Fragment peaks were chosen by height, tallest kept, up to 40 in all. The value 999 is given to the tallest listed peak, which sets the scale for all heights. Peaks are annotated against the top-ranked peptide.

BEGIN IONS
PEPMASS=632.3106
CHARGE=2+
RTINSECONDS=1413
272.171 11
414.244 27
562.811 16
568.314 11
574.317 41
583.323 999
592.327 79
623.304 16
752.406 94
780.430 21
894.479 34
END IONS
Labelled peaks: y2 at 272.171; b4 at 414.244; y5-H3PO4 at 568.314; parent-H3PO4²⁺ at 583.323; parent-H2O²⁺ at 623.304; y7-H3PO4 at 752.406; b8-H3PO4 at 780.430; b9-H3PO4 at 894.479
Suggested sequence: GSIRPSIS[Phospho]NPR
Match probability: 0.55
Other contenders: GSIRPS[Phospho]ISNPR (0.35)
These differ only in where the modification sits.
Source protein: Golgin subfamily A member 1 (GOLGA1, Q92805)
Residues: 753-763
Species: Homo sapiens

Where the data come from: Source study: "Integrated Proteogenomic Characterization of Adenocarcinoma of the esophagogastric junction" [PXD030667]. The sample originates from Homo sapiens. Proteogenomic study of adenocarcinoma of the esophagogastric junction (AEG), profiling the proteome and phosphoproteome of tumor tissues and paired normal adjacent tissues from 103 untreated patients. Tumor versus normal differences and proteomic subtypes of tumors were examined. Digested with trypsin. The instrument used was autoflex.